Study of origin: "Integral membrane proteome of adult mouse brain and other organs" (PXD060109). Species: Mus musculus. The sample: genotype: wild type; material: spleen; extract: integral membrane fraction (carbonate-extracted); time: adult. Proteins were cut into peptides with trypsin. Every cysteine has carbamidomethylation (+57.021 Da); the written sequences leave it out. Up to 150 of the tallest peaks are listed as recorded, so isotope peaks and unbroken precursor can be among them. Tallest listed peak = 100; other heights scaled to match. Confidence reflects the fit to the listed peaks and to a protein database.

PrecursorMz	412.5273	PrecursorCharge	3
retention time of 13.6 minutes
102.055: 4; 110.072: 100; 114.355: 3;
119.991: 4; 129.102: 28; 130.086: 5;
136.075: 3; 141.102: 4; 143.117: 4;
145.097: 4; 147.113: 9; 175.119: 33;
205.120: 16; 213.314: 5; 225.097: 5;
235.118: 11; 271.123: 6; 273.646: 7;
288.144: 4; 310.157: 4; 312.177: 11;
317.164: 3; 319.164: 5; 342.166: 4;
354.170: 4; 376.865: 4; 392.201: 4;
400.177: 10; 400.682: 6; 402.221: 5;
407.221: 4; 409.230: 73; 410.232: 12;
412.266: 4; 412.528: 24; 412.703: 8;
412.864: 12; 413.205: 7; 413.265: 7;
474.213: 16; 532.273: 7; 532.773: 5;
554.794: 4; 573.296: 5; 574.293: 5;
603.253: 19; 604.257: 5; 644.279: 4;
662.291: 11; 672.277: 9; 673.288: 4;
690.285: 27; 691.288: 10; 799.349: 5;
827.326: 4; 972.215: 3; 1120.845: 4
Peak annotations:
mz,ion
175.119,y1 +R
312.177,y2 +H
409.230,y3 +P
205.120,y3²⁺
273.646,y4²⁺ +H
317.164,y5²⁺ +S
474.213,b4
603.253,b5 +E
690.285,b6 +S
392.201,y3-NH3
271.123,b2-NH3
672.277,b6-H2O
662.291,a6
412.528,p³⁺
225.097,SH internal
235.118,HP internal
102.055,imm(E)
110.072,imm(H)
410.232,y3 isotope
412.864,p³⁺ isotope
604.257,b5 isotope
691.288,b6 isotope
First choice: MRADESHPHR [very strong, 99%]
PTMs: none; Chemical formula: C49H78N20O16S; Mass error: -2.0 ppm; Intensity explained: 68%; Bond coverage: 6 of 9; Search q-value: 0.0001; Protein match: Myotubularin-related protein 5 (Sbf1, Q6ZPE2); Protein positions: 453-462; Protein's organism: Mus musculus